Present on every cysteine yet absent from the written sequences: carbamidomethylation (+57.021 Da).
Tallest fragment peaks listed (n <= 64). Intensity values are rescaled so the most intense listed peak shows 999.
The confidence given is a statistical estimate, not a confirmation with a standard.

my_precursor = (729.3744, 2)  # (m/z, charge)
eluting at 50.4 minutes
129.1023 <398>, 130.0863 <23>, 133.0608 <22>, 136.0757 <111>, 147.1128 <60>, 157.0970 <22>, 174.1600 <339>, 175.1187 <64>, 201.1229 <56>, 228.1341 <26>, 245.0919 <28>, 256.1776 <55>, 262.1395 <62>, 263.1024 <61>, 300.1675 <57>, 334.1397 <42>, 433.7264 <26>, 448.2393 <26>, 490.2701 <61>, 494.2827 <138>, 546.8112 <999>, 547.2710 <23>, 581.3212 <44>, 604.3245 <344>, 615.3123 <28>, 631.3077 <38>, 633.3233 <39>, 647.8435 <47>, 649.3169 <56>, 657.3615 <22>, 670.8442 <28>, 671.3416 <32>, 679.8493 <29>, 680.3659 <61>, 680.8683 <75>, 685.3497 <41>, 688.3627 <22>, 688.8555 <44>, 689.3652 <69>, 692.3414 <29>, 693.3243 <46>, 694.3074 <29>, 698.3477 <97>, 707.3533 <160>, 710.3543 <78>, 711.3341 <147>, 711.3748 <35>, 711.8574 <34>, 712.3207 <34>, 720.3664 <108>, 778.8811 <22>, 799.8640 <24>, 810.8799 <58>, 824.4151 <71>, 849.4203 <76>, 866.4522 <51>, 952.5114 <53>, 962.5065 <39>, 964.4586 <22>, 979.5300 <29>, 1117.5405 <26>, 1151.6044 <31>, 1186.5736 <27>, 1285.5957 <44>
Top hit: YSN(deam)LLGVTDYRR (0.50); YSN(deam)LIGVTDYRR (0.50)
These differ only by I and L, which have the same mass.
Neutral mass: 1456.734 Da
Identified fragments under the best match:
175.1187,y1
494.2827,y3
710.3543,y5
866.4522,y7
433.7264,y7++
979.5300,y8
490.2701,y8++
546.8112,y9++
604.3245,y10++
647.8435,y11++
649.3169,b6
964.4586,b9
692.3414,y5-H2O
693.3243,y5-NH3
962.5065,y8-NH3
631.3077,b6-H2O
720.3664,precursor-H2O++
129.1023,internal GV-CO
157.0970,internal GV
201.1229,internal VT
136.0757,imm(Y)

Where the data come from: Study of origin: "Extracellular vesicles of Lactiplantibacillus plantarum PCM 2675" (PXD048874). Recorded for this sample: organism: Lactiplantibacillus plantarum; strain: PCM 2675; material: extracellular vesicles; medium: MRS agar. Protein cleavage by trypsin. Instrument: Q Exactive HF.